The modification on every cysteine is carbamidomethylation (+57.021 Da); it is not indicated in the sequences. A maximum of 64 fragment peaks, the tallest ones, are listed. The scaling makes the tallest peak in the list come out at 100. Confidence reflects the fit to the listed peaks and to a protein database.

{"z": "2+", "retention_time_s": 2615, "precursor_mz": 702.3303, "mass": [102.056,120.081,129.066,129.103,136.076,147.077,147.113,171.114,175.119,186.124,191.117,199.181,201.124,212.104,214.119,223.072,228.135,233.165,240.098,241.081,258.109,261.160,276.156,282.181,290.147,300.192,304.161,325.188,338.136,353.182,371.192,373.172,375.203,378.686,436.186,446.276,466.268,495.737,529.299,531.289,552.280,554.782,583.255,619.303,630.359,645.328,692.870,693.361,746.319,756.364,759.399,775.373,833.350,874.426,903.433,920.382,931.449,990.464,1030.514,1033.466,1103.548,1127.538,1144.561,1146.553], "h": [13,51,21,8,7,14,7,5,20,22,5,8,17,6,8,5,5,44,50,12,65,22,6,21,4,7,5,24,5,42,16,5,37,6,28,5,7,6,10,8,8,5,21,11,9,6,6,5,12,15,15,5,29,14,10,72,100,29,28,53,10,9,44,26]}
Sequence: EQILSSYFCEK - 99%
Theoretical neutral mass: 1402.6439 Da; Precursor error: +1.6 ppm; Bond coverage: 9 of 10; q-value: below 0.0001; Measured neutral mass: 1402.646 Da; Stretches of unproven order: E1-Q2
What each peak is:
- y7, 920.38
- b2, 258.11
- y8, 1033.47
- imm. F, 120.08
- b2-H2O, 240.10
- b3-H2O, 353.18
- y6, 833.35
- y3, 436.19
- y9, 1146.55
- y4, 583.26
- int. LS, 201.12
- b3, 371.19
- a1, 102.06
- b2-NH3, 241.08
- y5, 746.32
- y1-H2O, 129.10
- y1, 147.11
- imm. Y, 136.08
- b4-H2O, 466.27
- y2, 276.16
- int. SSY, 338.14

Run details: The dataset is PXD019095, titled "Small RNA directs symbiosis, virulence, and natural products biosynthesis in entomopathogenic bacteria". The specimen is from Photorhabdus laumondii. Digestion protease: trypsin. Instrument = Q Exactive.